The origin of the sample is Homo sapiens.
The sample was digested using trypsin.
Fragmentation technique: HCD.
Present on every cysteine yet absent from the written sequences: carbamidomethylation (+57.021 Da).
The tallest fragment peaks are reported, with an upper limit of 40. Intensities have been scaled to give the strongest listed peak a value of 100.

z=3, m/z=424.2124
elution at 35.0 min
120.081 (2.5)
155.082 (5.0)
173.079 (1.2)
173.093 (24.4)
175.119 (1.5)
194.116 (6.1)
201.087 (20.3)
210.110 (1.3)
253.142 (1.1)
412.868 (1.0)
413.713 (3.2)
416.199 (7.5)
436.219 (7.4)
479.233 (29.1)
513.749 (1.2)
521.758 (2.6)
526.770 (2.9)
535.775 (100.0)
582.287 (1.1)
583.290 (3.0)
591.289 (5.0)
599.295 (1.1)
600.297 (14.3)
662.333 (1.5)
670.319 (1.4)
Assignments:
| m/z | ion |
|---|---|
| 535.775 | y9²⁺ |
| 479.233 | y8²⁺ |
| 173.093 | a2 |
| 201.087 | b2 |
| 600.297 | y10²⁺ |
| 436.219 | y4 |
| 591.289 | y10-H2O²⁺ |
| 413.713 | y7²⁺ |
| 583.290 | y5 |
| 526.770 | y9-H2O²⁺ |
| 120.081 | imm(F) |
| 175.119 | y1 |
| 670.319 | y6 |
Assignment: AEIMRSFSSSR
P(correct): 0.99
Modifications: none | Precursor error: +1.4 ppm | Share of listed intensity explained: 87% | Bond coverage: 8 of 10 | Protein: Interferon alpha-6 (IFNA6, P05013) | Species: Homo sapiens